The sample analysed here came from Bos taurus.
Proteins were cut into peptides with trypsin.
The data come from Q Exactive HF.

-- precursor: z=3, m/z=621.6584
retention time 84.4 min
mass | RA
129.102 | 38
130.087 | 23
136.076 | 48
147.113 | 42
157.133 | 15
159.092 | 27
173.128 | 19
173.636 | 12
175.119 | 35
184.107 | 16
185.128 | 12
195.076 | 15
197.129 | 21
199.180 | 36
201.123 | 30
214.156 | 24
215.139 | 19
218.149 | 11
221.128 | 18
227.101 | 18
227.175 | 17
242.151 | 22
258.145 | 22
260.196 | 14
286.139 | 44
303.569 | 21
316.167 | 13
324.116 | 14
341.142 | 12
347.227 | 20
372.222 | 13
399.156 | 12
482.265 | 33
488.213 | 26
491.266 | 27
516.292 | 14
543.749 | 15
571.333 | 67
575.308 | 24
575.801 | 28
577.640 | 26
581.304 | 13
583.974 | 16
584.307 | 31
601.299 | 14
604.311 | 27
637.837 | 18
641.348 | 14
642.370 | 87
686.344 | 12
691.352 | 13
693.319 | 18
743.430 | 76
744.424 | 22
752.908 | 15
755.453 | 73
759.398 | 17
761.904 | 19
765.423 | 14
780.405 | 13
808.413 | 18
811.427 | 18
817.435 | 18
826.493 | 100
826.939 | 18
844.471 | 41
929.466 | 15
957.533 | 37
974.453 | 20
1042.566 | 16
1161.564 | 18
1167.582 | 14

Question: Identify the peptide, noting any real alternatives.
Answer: NPEELIWHTPEGISIK
Certainty: 0.99

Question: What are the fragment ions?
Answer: 129.102 = y1-18, 130.087 = y1-17, 147.113 = y1, 159.092 = imm W, 184.107 = a2, 195.076 = b2-17, 258.145 = internal-GIS, 260.196 = y2, 324.116 = b3-17, 341.142 = b3, 347.227 = y3, 372.222 = y7^2, 482.265 = y9-18^2, 491.266 = y9^2, 575.308 = y10-18^2, 575.801 = y10-17^2, 584.307 = y10^2, 693.319 = b12-18^2, 743.430 = y7, 752.908 = y13-18^2, 761.904 = y13^2, 817.435 = y14-18^2, 844.471 = y8

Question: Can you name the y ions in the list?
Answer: y1, y2, y3, y7, y8, y9, y10 and y13.

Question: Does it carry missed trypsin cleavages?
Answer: There are none.